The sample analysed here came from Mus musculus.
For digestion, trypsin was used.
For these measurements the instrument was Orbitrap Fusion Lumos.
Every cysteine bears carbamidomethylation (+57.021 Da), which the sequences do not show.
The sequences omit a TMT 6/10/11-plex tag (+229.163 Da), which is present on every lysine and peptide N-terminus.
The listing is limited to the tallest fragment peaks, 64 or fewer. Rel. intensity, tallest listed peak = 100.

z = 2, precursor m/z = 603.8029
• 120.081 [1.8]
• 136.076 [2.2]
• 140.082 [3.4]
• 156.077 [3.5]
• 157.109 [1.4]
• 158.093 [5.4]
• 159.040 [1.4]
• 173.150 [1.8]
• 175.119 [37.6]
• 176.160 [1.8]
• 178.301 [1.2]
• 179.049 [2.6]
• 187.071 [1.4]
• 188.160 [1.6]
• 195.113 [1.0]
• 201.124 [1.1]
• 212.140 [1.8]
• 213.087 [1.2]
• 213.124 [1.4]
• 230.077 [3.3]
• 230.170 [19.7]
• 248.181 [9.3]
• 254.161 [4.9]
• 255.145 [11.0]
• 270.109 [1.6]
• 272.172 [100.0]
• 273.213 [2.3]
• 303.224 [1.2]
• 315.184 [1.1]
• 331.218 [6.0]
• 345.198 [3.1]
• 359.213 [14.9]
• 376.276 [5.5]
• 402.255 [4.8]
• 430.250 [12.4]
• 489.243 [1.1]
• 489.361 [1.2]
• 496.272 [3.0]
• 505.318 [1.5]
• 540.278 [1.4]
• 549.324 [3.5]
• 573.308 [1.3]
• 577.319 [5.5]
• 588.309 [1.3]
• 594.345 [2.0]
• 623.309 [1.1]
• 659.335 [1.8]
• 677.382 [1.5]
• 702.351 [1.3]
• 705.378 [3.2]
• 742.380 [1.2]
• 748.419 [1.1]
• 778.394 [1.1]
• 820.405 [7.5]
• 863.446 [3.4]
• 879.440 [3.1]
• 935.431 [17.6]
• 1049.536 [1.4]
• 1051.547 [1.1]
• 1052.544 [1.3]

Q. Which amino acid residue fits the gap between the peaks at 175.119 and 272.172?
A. It works out to 97.053, which fits proline (P) (residue mass 97.053).

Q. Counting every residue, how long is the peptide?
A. 8 amino acid residues.

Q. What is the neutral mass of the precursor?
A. 1205.591 Da, from (m/z − 1.00728) × 2.

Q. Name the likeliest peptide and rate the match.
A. EAFQDDPR
Est. probability: 99%

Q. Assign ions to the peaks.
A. imm(F) 120.081, y1-H2O 157.109, y1-NH3 158.093, y1 175.119, internal DP 213.087, tag ion 230.170, y2-H2O 254.161, y2-NH3 255.145, y2 272.172, a1 331.218, b1 359.213, a2 402.255, b2 430.250, a3 549.324, b3 577.319, a4 677.382, b4 705.378, b5 820.405, b6 935.431

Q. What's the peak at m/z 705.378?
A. The m/z 705.378 peak is b4, meaning the first 4 residues (EAFQ), charge 1+.

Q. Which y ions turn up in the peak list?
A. y1 and y2.